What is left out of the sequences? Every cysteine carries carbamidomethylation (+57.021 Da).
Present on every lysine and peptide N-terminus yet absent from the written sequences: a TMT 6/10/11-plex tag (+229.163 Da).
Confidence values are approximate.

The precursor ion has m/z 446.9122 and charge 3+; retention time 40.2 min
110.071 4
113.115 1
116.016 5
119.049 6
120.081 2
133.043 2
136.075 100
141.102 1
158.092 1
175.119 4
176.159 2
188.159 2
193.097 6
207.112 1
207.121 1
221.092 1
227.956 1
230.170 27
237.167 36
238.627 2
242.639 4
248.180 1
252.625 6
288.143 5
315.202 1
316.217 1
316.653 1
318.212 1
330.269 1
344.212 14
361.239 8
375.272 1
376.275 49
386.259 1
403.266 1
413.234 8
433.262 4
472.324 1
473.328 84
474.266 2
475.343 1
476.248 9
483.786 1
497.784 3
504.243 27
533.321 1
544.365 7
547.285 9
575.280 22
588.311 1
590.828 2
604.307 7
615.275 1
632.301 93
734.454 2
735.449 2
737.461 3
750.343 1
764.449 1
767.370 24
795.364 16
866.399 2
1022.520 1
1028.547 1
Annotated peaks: 376.275 (y1); 473.328 (y2); 237.167 (y2++); 544.365 (y3); 764.449 (y5); 344.212 (b1); 504.243 (b2); 575.280 (b3); 632.301 (b4); 795.364 (b5); 866.399 (b6); 615.275 (b4-NH3); 316.217 (a1); 476.248 (a2); 547.285 (a3); 604.307 (a4); 767.370 (a5); 193.097 (internal GY-CO); 221.092 (internal GY); 133.043 (imm C(cam)); 136.075 (imm Y); 230.170 (intact tag)
Plausible peptides:
1) NCAGYAPK (high)
Elemental formula: C53[13C]8H97N13[15N]2O16S | Intensity explained: 84% | Backbone bonds with an ion: 7 of 7 | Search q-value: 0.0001 | Protein match: DE-cadherin (shg, Q24298) | Protein positions: 89-96 | Stretches of unproven order: none

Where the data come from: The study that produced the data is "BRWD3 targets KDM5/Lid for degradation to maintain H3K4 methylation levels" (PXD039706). The sample material stems from Drosophila melanogaster. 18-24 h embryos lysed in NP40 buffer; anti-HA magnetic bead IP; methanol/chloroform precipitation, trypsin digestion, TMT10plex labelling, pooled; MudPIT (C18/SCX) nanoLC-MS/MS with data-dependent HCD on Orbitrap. Recorded for this sample: material: embryos; time: 18-24 h after egg laying; extract: anti-HA immunoprecipitation; mixed conditions: BRWD3-HA IP and Oregon-R control IP, 3 replicates each. Protein digestion was performed with trypsin. Mass spectrometer: Orbitrap Fusion. Fragmentation method: HCD.